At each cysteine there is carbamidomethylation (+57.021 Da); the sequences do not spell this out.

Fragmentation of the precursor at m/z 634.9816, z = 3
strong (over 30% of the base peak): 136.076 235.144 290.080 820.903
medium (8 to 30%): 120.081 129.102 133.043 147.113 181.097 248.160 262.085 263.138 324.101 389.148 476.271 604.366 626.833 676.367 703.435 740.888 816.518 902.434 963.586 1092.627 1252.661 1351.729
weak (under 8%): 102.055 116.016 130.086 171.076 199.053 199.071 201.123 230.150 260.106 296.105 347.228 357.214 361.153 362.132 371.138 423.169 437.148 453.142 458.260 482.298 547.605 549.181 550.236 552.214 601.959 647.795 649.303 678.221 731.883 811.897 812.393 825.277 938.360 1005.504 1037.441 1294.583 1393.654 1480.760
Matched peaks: 102.055 (immonium E); 120.081 (immonium F); 129.102 (y1-18); 130.086 (y1-17); 133.043 (immonium C(cam)); 136.076 (immonium Y); 147.113 (y1); 201.123 (int. VT); 230.150 (y2-18); 235.144 (a2); 248.160 (y2); 260.106 (int. VC); 262.085 (int. CE-28); 263.138 (b2); 290.080 (int. CE); 296.105 (int. YC-28); 324.101 (int. YC); 347.228 (y3); 357.214 (int. VKE); 371.138 (int. CEV-18); 389.148 (int. CEV); 423.169 (b3); 437.148 (int. CEF); 453.142 (int. YCE); 458.260 (y4-18); 476.271 (y4); 482.298 (y8^2); 547.605 (y13^3); 549.181 (int. CEVC); 550.236 (int. CEFL); 552.214 (b4); 601.959 (y14^3); 604.366 (y5); 626.833 (y10^2); 676.367 (y11^2); 703.435 (y6); 731.883 (y12-18^2); 740.888 (y12^2); 811.897 (y13-18^2); 812.393 (y13-17^2); 816.518 (y7); 820.903 (y13^2); 902.434 (y14^2); 963.586 (y8); 1092.627 (y9); 1252.661 (y10); 1351.729 (y11); 1480.760 (y12)
Best match: VYCEVCEFLVKEVTK
Chance of being right: 99%
Other candidates: none
Formula: C85H135N19O26S2 | Matched intensity: 92% | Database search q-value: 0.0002 | Precursor neutral mass: 1901.923 Da

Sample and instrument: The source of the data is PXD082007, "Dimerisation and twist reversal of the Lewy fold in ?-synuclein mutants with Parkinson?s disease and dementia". Origin (species): Homo sapiens. Sample details: material: brain; extract: sarkosyl-insoluble fraction; method: label-free LC-MS/MS, Q Exactive Plus. Digestion protease: trypsin. Fragment ions were generated by HCD.